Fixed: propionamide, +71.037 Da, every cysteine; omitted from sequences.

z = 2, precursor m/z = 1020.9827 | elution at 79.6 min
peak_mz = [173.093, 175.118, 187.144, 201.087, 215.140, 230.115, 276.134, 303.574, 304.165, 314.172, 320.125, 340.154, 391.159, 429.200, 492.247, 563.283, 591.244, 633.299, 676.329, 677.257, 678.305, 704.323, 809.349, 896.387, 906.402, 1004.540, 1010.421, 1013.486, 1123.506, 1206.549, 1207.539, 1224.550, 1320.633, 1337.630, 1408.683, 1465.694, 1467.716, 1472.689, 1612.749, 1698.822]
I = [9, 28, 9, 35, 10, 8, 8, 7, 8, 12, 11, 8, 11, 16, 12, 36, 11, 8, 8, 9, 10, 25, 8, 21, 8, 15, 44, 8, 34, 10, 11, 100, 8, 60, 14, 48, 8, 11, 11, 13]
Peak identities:
  175.118 y1 +R
  304.165 y2 +E
  492.247 y4 +TS
  563.283 y5 +A
  678.305 y6 +D
  809.349 y7 +M
  896.387 y8 +S
  1010.421 y9 +N
  1123.506 y10 +L
  1224.550 y11 +T
  1337.630 y12 +I
  1408.683 y13 +A
  1465.694 y14 +G
  1612.749 y15 +F
  201.087 b2 +AE
  314.172 b3 +L
  429.200 b4 +D
  633.299 b6 +FG
  704.323 b7 +A
  1206.549 y11-H2O
  1207.539 y11-NH3
  1320.633 y12-NH3
  173.093 a2
  676.329 a7
  187.144 IT-CO internal
  215.140 IT internal
  276.134 FGA internal
  320.125 DFG internal
  391.159 DFGA internal
Candidate: AELDFGAITLNSMDATSER
P(correct): 0.99
Mods: none
Chemical formula: C85H137N23O33S
Calculated mass: 2039.9470 Da
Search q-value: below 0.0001
Protein match: Argininosuccinate lyase (ASL, Q3SZJ0)
Position in protein: 218-236
Organism: Bos taurus
Residues the ladder does not order: A1-E2, T16-S17

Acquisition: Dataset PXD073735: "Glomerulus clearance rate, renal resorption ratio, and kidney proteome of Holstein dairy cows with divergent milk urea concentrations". The sample analysed here came from Bos taurus. Experimental condition: strain: German Holstein; material: kidney cortex and medulla; medium: total mixed ration, 15% crude protein. Peptides were generated by digestion with trypsin. Acquisition was done on Q Exactive HF.